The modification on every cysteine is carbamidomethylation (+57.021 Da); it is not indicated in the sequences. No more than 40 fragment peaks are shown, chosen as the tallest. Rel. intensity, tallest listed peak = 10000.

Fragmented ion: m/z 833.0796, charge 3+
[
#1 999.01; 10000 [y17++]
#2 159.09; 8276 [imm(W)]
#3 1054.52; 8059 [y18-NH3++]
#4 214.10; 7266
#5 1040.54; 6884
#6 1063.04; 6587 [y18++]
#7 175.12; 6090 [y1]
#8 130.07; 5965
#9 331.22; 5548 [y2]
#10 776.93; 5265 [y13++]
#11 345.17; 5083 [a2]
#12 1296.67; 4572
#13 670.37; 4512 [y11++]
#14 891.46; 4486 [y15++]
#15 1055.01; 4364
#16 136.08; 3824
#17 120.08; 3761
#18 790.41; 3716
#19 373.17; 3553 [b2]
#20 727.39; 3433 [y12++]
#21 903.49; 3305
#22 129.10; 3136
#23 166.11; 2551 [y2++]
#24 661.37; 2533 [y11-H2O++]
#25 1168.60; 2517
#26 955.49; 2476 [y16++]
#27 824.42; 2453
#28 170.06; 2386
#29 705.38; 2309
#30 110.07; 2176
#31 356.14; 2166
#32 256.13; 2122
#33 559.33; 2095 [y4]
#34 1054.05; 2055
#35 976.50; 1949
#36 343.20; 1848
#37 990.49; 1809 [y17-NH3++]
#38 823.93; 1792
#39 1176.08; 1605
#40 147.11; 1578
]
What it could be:
1. WWQSQNDVNPVS[Formyl]LQLDLDRR (80%)
Neutral mass: 2496.217 Da

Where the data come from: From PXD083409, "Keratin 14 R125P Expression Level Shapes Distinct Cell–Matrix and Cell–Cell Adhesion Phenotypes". The sample under study is from Homo sapiens. The digestion used trypsin. Mass spectrometer: Q Exactive HF.